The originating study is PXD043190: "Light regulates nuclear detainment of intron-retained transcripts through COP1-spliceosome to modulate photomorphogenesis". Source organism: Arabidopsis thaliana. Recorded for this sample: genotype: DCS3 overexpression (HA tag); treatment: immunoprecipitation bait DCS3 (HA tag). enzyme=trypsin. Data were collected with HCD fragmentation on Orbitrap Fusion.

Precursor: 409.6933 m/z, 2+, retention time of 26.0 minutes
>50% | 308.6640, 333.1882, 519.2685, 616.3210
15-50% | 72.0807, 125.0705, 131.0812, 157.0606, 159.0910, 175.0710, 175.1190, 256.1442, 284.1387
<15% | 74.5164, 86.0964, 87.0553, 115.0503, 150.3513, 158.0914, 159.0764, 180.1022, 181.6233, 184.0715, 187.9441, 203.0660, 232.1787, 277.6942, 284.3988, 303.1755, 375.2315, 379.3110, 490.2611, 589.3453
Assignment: SDPWSAR
Assignment confidence: strong, 90%
Competing matches: none found
Mods: none
Molecular formula: C35H51N11O12
Theoretical neutral mass: 817.3719 Da
Precursor mass error: +0.2 ppm
Order not shown by the fragments: S1-D2, S5-A6
Interpreted peaks: 519.2685 is y4, 308.6640 is y5 2+, 333.1882 is y3, 616.3210 is y5, 131.0812 is int. SA-CO, 175.1190 is y1, 256.1442 is int. PW-CO, 284.1387 is int. PW, 175.0710 is a2, 159.0910 is immonium W, 159.0764 is int. SA, 203.0660 is b2, 158.0914 is y1-NH3